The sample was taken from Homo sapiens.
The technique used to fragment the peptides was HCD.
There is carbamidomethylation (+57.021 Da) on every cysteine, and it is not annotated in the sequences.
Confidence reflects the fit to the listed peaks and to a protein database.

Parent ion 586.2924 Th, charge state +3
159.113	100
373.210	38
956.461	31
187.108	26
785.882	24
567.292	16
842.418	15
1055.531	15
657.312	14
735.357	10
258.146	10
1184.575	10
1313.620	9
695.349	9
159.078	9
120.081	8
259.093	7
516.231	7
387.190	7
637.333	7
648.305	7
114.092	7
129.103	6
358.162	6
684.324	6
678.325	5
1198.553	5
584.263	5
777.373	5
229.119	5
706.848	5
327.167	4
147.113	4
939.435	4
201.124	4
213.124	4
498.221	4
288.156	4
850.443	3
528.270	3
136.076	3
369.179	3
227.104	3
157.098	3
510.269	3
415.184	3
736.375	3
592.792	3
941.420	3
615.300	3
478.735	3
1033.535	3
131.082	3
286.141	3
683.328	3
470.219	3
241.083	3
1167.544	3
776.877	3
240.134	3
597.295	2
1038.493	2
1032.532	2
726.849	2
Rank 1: SVTGVEEVNFQGHPEK
Match probability: 0.99
Modified residues: none
Calculated monoisotopic mass: 1755.8428 Da
Share of listed intensity explained: 86%
Protein's organism: Homo sapiens
Stretches of unproven order: S1-V2, P14-E15
Ions assigned:
159.113	100 (a2+)
373.210	38 (y3+)
956.461	31 (y8+)
187.108	26 (b2+)
785.882	24 (y14++)
567.292	16 (y5+)
842.418	15 (y7+)
1055.531	15 (y9+)
657.312	14 (y11++)
735.357	10 (y13++)
258.146	10 (y2-H2O+)
1184.575	10 (y10+)
1313.620	9 (y11+)
695.349	9 (y6+)
159.078	9 (internal TG)
120.081	8 (immonium F)
259.093	7 (internal EE)
516.231	7 (?)
387.190	7 (internal TGVE)
637.333	7 (?)
648.305	7 (y11-H2O++)
114.092	7 (?)
129.103	6 (y1-H2O+)
358.162	6 (internal VEE)
684.324	6 (b7-H2O+)
678.325	5 (y6-NH3+)
1198.553	5 (?)
584.263	5 (?)
777.373	5 (y14-NH3++)
229.119	5 (internal VE)
706.848	5 (y12++)
327.167	4 (b4-H2O+)
147.113	4 (y1+)
939.435	4 (y8-NH3+)
201.124	4 (internal VT)
213.124	4 (?)
498.221	4 (?)
288.156	4 (b3+)
850.443	3 (?)
528.270	3 (y9++)
136.076	3 (?)
369.179	3 (?)
227.104	3 (internal PE)
157.098	3 (internal GV)
510.269	3 (y4+)
415.184	3 (internal GVEE)
736.375	3 (?)
592.792	3 (y10++)
941.420	3 (?)
615.300	3 (?)
478.735	3 (y8++)
1033.535	3 (?)
131.082	3 (internal TG-CO)
286.141	3 (internal GVE)
683.328	3 (?)
470.219	3 (y8-NH3++)
241.083	3 (internal EE-H2O)
1167.544	3 (y10-NH3+)
776.877	3 (y14-H2O++)
240.134	3 (?)
597.295	2 (?)
1038.493	2 (?)
1032.532	2 (?)
726.849	2 (y13-NH3++)